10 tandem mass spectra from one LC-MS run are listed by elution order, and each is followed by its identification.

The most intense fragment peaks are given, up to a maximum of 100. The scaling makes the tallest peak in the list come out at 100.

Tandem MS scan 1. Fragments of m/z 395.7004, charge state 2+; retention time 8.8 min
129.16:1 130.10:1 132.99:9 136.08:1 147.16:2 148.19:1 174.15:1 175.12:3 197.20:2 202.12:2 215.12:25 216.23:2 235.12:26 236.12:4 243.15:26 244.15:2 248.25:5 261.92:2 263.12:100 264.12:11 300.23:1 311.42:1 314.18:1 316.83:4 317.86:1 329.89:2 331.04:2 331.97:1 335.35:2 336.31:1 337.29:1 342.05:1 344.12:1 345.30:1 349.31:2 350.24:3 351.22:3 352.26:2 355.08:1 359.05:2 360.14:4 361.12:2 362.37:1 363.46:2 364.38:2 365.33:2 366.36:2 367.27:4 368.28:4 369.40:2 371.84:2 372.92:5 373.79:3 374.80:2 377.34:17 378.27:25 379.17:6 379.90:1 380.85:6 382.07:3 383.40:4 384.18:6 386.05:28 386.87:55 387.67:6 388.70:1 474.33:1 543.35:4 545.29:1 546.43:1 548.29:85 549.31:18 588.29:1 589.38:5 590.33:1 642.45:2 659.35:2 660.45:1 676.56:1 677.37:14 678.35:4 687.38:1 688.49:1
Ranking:
  LEGNETK [99%]
Interpreted peaks: 548.29 -> y5; 386.87 -> parent-H2O^2; 243.15 -> b2; 215.12 -> a2; 549.31 -> y5+i; 377.34 -> y3; 677.37 -> y6; 248.25 -> y2; 543.35 -> b5; 678.35 -> y6+i

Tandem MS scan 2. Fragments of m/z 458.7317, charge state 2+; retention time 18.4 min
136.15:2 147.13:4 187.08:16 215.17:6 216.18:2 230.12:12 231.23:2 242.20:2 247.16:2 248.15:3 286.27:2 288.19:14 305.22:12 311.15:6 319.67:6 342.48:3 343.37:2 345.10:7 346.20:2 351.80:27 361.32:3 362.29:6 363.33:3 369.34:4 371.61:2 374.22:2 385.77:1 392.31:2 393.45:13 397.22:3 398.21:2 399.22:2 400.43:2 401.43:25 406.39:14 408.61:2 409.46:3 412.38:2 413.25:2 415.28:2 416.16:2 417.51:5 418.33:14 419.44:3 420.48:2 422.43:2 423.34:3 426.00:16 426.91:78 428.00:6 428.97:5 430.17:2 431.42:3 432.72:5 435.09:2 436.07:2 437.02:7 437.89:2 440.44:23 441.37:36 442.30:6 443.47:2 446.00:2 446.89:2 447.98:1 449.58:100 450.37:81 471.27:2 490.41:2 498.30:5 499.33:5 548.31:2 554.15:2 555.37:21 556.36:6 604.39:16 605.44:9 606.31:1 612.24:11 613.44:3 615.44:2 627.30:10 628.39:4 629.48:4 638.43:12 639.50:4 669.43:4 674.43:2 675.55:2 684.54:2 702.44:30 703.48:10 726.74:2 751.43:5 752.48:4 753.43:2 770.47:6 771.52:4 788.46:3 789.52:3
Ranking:
  DVM(ox)HLGTK [99%]
Interpreted peaks: 449.58 -> parent-H2O^2; 702.44 -> y6; 351.80 -> y6^2; 401.43 -> y7^2; 555.37 -> y5; 187.08 -> a2; 288.19 -> y3-NH3; 418.33 -> y4; 305.22 -> y3; 230.12 -> y2-H2O; 612.24 -> b5; 703.48 -> y6+i; 556.36 -> y5+i; 362.29 -> b3; 770.47 -> b7; 215.17 -> b2; 499.33 -> b4; 669.43 -> b6; 771.52 -> b7+i; 147.13 -> y1; 419.44 -> y4+i; 248.15 -> y2

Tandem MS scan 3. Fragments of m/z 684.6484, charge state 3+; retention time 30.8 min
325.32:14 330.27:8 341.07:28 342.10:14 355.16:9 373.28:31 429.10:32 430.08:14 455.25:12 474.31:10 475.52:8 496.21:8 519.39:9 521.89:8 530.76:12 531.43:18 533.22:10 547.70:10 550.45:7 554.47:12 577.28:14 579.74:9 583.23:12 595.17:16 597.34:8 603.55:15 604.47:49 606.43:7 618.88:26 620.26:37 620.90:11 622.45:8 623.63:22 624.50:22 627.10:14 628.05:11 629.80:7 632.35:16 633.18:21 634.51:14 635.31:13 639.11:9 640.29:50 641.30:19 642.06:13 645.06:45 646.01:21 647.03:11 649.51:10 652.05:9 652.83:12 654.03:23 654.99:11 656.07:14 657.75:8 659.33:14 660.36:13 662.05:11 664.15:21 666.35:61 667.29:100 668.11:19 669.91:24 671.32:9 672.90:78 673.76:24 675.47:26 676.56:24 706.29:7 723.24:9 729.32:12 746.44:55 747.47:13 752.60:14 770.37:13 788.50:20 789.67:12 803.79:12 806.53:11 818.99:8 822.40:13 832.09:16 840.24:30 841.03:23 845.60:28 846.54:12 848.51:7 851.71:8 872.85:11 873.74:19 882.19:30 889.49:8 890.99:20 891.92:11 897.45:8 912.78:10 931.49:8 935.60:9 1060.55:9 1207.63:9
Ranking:
  DNKSDDLTGNM(ox)VSQGTTPR [99%]
Interpreted peaks: 746.44 -> y7; 604.47 -> b11^2; 645.06 -> b12-H2O^2; 373.28 -> y3; 840.24 -> b16^2; 845.60 -> y8; 675.47 -> b6; 654.03 -> b12^2; 633.18 -> y12^2; 890.99 -> b17^2; 788.50 -> b7; 531.43 -> y5; 659.33 -> y6; 747.47 -> y7+i; 846.54 -> y8+i; 530.76 -> b10^2; 789.67 -> b7+i; 474.31 -> y4; 1207.63 -> b11; 1060.55 -> b10; 889.49 -> b8

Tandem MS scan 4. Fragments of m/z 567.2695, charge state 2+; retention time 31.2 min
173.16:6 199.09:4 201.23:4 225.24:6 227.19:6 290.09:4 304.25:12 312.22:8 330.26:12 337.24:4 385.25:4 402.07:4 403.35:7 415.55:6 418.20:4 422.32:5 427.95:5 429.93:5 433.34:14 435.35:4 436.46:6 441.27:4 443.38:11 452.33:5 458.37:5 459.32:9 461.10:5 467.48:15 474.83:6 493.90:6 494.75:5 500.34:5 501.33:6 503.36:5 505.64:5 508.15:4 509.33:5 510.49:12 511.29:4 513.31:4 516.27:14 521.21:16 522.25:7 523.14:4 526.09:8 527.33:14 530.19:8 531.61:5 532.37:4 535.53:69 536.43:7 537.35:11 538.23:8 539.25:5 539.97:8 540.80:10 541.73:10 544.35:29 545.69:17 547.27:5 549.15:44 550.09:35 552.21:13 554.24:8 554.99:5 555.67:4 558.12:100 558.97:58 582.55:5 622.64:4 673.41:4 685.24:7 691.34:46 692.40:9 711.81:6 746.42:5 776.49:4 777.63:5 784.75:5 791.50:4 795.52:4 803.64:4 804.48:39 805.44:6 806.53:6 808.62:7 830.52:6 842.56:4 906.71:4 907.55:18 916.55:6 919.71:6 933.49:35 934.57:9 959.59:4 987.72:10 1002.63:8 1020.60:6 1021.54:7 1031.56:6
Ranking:
  LSELEEEER [99%]
Interpreted peaks: 558.12 -> parent-H2O^2; 691.34 -> y5; 804.48 -> y6; 933.49 -> y7; 544.35 -> y4-H2O or a5; 467.48 -> y7^2; 433.34 -> y3; 304.25 -> y2; 330.26 -> b3; 443.38 -> b4; 692.40 -> y5+i; 934.57 -> y7+i; 312.22 -> b3-H2O; 173.16 -> a2; 830.52 -> b7; 805.44 -> y6+i; 1020.60 -> y8; 959.59 -> b8; 201.23 -> b2

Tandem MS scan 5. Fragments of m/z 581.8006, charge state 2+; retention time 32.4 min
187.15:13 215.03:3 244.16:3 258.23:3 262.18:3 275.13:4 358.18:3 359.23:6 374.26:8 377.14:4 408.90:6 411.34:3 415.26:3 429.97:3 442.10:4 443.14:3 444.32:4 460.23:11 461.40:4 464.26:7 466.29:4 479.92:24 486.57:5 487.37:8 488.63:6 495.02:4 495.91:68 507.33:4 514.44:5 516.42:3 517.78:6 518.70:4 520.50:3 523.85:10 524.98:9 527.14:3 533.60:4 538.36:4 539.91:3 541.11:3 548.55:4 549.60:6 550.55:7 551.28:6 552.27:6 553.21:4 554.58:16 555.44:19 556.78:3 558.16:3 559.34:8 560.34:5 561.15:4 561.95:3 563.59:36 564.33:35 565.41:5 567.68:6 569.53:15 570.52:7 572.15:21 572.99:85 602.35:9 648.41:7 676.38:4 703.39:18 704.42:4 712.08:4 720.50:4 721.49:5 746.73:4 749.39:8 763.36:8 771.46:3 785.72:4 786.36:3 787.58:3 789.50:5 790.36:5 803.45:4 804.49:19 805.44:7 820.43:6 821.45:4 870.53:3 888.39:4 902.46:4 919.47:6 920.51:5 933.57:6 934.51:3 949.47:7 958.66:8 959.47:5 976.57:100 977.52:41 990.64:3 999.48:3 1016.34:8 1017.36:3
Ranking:
  SVGDTTDIVQK [99%]
Interpreted peaks: 976.57 -> y9; 572.99 -> parent-H2O^2; 977.52 -> y9+i; 479.92 -> y9-H2O^2; 804.49 -> y7; 703.39 -> y6; 187.15 -> b2; 460.23 -> b5; 602.35 -> y5; 374.26 -> y3; 487.37 -> y4; 805.44 -> y7+i; 919.47 -> y8; 359.23 -> b4; 888.39 -> b9; 704.42 -> y6+i; 676.38 -> b7; 902.46 -> y8-NH3; 275.13 -> y2; 461.40 -> b5+i; 244.16 -> b3; 999.48 -> b10-NH3; 870.53 -> b9-H2O; 771.46 -> b8-H2O

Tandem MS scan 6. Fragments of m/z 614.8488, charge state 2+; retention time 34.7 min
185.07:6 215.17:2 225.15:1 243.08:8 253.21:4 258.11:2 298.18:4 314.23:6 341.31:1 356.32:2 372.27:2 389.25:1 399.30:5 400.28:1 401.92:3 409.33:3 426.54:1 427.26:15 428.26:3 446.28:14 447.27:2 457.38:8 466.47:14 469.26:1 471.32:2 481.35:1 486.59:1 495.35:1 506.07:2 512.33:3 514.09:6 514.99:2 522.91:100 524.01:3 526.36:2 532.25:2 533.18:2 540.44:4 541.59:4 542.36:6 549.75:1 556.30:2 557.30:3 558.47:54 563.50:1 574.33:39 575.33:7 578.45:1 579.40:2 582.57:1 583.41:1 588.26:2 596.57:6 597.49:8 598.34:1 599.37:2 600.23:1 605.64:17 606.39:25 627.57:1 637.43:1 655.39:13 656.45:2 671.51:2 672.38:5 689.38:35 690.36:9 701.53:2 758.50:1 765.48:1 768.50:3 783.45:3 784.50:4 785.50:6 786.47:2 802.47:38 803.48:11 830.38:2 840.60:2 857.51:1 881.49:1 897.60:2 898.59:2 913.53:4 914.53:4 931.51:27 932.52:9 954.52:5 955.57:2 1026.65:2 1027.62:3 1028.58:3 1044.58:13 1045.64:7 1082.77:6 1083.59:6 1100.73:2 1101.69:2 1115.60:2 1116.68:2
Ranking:
  IALEIDKGNQK [99%]
Interpreted peaks: 522.91 -> y9^2; 558.47 -> y10^2; 574.33 -> y5; 802.47 -> y7; 689.38 -> y6; 931.51 -> y8; 605.64 -> parent-H2O^2; 427.26 -> b4; 446.28 -> y4; 466.47 -> y8^2; 1044.58 -> y9; 655.39 -> b6; 803.48 -> y7+i; 932.52 -> y8+i; 690.36 -> y6+i; 457.38 -> y8-H2O^2; 575.33 -> y5+i; 1045.64 -> y9+i; 785.50 -> y7-NH3; 185.07 -> b2; 399.30 -> a4; 954.52 -> b9; 672.38 -> y6-NH3; 913.53 -> y8-H2O; 540.44 -> b5; 298.18 -> b3; 784.50 -> y7-H2O; 1027.62 -> y9-NH3; 557.30 -> y5-NH3; 512.33 -> a5; 409.33 -> b4-H2O; 783.45 -> b7; 786.47 -> y7-NH3+i; 656.45 -> b6+i; 447.27 -> y4+i; 955.57 -> b9+i; 1026.65 -> y9-H2O; 556.30 -> y5-H2O

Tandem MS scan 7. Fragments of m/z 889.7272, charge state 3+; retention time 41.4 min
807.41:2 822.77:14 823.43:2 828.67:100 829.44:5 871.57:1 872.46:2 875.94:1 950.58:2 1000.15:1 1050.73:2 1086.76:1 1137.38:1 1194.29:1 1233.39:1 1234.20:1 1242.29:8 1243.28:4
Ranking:
  AIPNTATVDEM(ox)M(ox)VSHGGYDNGDVNK [90%]
Interpreted peaks: 828.67 -> y15^2 or y23^3; 822.77 -> y23-H2O^3 or y23-NH3^3; 1242.29 -> y23^2; 950.58 -> y17^2

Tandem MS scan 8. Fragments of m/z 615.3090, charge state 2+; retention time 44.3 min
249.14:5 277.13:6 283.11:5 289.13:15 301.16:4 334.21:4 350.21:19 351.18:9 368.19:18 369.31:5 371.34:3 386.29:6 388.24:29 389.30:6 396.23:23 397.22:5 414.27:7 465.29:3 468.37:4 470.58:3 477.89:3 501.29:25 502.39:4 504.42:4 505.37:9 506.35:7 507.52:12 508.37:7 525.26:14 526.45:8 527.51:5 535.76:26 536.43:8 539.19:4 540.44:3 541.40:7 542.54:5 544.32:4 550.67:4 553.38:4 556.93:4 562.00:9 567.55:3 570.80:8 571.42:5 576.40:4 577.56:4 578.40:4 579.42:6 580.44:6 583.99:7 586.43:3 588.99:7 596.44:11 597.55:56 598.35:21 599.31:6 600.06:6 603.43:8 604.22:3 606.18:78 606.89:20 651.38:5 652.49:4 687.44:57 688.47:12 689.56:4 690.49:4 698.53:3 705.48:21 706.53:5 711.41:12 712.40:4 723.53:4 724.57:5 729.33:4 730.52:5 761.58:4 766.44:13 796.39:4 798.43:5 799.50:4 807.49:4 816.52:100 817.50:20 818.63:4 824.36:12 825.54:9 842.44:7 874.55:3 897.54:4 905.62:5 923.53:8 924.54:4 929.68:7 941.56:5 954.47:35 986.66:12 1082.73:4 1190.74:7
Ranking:
  ENGIEADIVNR [99%]
Interpreted peaks: 816.52 -> y7; 606.18 -> parent-H2O^2; 687.44 -> y6; 388.24 -> y3; 501.29 -> y4; 396.23 -> b4-H2O; 817.50 -> y7+i; 289.13 -> y2; 525.26 -> b5-H2O; 688.47 -> y6+i; 824.36 -> b8-H2O; 986.66 -> y9; 711.41 -> b7-H2O; 596.44 -> b6-H2O; 923.53 -> b9-H2O; 414.27 -> b4; 842.44 -> b8; 929.68 -> y8; 386.29 -> a4; 389.30 -> y3+i; 798.43 -> y7-H2O; 283.11 -> b3-H2O; 941.56 -> b9; 502.39 -> y4+i; 729.33 -> b7; 301.16 -> b3

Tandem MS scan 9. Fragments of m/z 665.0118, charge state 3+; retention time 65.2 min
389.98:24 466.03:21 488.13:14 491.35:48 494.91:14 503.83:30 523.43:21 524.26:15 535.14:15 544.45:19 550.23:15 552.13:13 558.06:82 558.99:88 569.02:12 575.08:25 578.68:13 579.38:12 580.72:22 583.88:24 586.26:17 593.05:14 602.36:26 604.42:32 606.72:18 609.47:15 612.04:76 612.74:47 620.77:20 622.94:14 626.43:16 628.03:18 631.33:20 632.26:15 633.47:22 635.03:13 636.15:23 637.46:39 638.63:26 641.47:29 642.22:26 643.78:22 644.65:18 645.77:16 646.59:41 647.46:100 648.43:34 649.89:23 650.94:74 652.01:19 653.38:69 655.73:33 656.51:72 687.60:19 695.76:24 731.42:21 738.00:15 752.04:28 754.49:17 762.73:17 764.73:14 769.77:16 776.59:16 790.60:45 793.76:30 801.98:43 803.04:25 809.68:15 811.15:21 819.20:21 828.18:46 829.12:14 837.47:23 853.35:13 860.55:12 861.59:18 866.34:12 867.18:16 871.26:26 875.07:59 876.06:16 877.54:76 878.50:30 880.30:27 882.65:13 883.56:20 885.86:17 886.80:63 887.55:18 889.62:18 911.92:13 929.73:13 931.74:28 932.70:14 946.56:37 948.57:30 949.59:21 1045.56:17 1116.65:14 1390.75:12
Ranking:
  FSSGSPVNLGVASDAITSVGK [99%]
Interpreted peaks: 558.99 -> b12^2; 877.54 -> y9; 650.94 -> b14-H2O^2; 886.80 -> b19-H2O^2; 491.35 -> y5; 790.60 -> y8; 946.56 -> b10; 604.42 -> y6; 878.50 -> y9+i; 948.57 -> y10; 752.04 -> b16^2; 880.30 -> y19^2; 602.36 -> b13^2; 523.43 -> b11^2; 949.59 -> y10+i; 1045.56 -> b11; 609.47 -> y13^2; 1116.65 -> b12; 764.73 -> y16^2

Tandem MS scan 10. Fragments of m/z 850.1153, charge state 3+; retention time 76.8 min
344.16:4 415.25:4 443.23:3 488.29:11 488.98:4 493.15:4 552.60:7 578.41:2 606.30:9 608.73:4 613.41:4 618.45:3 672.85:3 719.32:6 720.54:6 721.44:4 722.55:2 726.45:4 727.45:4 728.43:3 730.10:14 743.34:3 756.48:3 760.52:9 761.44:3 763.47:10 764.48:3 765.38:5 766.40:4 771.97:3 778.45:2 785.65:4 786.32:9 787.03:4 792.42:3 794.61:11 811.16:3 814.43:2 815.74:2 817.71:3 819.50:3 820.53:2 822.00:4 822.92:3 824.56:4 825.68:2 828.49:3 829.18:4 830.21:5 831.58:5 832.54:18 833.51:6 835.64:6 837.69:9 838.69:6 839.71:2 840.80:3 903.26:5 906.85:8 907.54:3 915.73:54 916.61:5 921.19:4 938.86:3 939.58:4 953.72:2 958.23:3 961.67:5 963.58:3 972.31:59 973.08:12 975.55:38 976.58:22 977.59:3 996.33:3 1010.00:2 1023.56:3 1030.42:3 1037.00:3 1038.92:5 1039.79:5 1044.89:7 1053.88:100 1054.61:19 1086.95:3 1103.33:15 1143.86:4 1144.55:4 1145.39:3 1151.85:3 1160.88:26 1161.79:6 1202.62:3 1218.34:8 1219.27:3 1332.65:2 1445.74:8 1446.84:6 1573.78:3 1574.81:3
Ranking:
  IDDVYIEIENQLKPLFNQQTK [99%]
Interpreted peaks: 1053.88 -> y17^2; 972.31 -> y16^2; 915.73 -> y15^2; 975.55 -> y8; 1160.88 -> y19^2; 976.58 -> y8+i; 1103.33 -> y18^2; 730.10 -> y12^2; 794.61 -> y13^2; 488.29 -> y8^2; 606.30 -> b5; 1445.74 -> b12; 1218.34 -> y20^2; 1446.84 -> b12+i; 719.32 -> b6; 765.38 -> y6; 344.16 -> b3; 1573.78 -> b13; 1574.81 -> b13+i; 443.23 -> b4; 618.45 -> y5; 1332.65 -> b11

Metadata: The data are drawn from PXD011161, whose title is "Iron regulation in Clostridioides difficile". The biological material was derived from Clostridioides difficile 050-P50-2011. Sample conditions: material: cells (cytoplasmic proteome); genotype: wild type; treatment: high iron; dose: 15 µM iron; time: exponential growth phase; medium: Clostridium difficile minimal medium (CDMM). Peptides were generated by digestion with trypsin. Mass spectrometer LTQ Orbitrap Elite, fragmentation CID. Low-resolution MS/MS; allow 0.5 m/z on fragment masses.